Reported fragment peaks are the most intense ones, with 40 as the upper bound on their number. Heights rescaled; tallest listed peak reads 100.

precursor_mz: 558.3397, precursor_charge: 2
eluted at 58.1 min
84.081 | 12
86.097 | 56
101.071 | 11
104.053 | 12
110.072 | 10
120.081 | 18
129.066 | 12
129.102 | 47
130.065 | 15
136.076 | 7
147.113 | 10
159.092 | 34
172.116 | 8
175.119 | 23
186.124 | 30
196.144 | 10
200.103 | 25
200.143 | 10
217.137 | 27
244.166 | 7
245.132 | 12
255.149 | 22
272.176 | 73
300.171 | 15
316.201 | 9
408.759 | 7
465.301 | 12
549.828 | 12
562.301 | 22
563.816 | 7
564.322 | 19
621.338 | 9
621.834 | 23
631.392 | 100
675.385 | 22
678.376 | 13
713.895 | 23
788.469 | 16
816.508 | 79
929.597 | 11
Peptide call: WLGKPVFIR, probability 99%
PTMs: none
Precursor mass error: -0.3 ppm
Explained intensity: 55%
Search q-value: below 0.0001
Taxon: Paracoccus denitrificans
Order not shown by the fragments: G3-K4, P5-I8
Peak identities:
84.081 imm. K-NH3
86.097 imm. L/I
120.081 imm. F
159.092 imm. W
175.119 y1
186.124 GK internal
272.176 a2
300.171 b2
316.201 y5^2+
408.759 y7^2+
465.301 y8^2+
549.828 precursor-NH3^2+
631.392 y5
816.508 y7
929.597 y8

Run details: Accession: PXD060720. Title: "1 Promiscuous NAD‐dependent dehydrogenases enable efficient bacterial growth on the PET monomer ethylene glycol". In terms of species, the sample is from Paracoccus denitrificans SD1. Sample details: material: cells. Peptides were produced with trypsin as the protease. Setup: Orbitrap Exploris 480, HCD.